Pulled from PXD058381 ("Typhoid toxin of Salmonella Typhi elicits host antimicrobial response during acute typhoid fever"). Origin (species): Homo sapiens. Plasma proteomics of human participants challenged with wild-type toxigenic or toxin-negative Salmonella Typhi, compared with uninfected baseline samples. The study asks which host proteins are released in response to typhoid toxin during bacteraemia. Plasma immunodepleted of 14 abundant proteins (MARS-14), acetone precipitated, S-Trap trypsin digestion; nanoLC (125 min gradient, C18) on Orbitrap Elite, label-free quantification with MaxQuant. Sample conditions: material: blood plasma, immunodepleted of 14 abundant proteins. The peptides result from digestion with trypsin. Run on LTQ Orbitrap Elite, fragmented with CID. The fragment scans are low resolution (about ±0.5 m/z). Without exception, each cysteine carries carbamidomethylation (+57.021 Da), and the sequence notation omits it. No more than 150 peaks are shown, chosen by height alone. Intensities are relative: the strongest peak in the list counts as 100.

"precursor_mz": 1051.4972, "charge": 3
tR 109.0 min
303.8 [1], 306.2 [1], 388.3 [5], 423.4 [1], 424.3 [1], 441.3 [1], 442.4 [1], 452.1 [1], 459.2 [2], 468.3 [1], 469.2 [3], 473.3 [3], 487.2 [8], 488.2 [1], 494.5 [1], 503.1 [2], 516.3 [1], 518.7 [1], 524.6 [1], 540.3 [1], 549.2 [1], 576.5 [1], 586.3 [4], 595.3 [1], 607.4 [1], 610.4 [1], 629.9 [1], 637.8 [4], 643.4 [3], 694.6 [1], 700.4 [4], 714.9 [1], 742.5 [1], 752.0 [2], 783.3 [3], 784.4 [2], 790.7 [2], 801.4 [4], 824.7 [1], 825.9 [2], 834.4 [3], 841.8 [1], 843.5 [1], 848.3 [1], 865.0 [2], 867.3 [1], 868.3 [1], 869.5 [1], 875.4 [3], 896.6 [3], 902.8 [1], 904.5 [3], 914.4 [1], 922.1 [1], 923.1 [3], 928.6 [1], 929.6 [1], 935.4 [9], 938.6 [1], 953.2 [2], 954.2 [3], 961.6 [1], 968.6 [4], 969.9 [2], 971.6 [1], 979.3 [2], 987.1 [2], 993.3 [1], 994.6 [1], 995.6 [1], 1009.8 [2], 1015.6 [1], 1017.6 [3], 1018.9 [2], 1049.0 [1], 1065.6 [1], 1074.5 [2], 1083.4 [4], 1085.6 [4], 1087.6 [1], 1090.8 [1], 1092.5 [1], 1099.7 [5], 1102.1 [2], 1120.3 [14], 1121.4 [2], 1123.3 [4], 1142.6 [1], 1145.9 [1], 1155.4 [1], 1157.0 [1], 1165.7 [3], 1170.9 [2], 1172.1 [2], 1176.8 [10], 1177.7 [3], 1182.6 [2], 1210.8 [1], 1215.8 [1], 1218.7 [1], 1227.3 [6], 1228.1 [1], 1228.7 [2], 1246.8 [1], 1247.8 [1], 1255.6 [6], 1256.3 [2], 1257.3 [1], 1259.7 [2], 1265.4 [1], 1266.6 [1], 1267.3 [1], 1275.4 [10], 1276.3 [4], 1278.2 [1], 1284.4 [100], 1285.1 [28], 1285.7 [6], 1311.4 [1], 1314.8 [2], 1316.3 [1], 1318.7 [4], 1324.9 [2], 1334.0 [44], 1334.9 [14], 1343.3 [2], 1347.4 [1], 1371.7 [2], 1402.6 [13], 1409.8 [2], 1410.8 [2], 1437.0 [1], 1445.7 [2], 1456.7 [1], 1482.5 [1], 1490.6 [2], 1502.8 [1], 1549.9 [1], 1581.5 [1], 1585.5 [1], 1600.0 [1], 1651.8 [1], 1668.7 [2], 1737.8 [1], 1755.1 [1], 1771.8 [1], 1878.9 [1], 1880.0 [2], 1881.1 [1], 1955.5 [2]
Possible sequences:
1. (fo)-FSSHVGGTLGQFYQEVLWGSPAASDDGRR | high, 90%
PTMs: formylation on the N-terminus
Chemical formula: C139H202N40O45
Precursor error: -1.6 ppm
Share of listed intensity explained: 54%
Backbone bonds with an ion: 12 of 28
Protein match: Inter-alpha-trypsin inhibitor heavy chain H4 (ITIH4, Q14624)
Protein positions: 867-895
Organism: Homo sapiens
Measured neutral mass: 3151.470 Da
Stretches of unproven order: F1-S3, G10-Q11, Q14-L17, W18-D26, G27-R29
Fragment assignments: y3+ at 388.3; a4+ at 459.2; b4-H2O+ at 469.2; b4+ at 487.2; b4+ M+1 at 488.2; b5+ at 586.3; y12++ at 637.8; b6+ at 643.4; b7+ at 700.4; b8-H2O+ at 783.3; b8-H2O+ M+1 at 784.4; b8+ at 801.4; b9-H2O+ at 896.6; y26+++ at 935.4; y17++ at 954.2; b11+ at 1099.7; y20++ at 1120.3; y21++ at 1176.8; y22++ at 1227.3; b12-H2O+ at 1228.7; y23++ at 1255.6; y24-H2O++ at 1275.4; y24++ at 1284.4; y25++ at 1334.0; y26++ or b27-H2O++ at 1402.6; b13+ at 1409.8; b13+ M+1 at 1410.8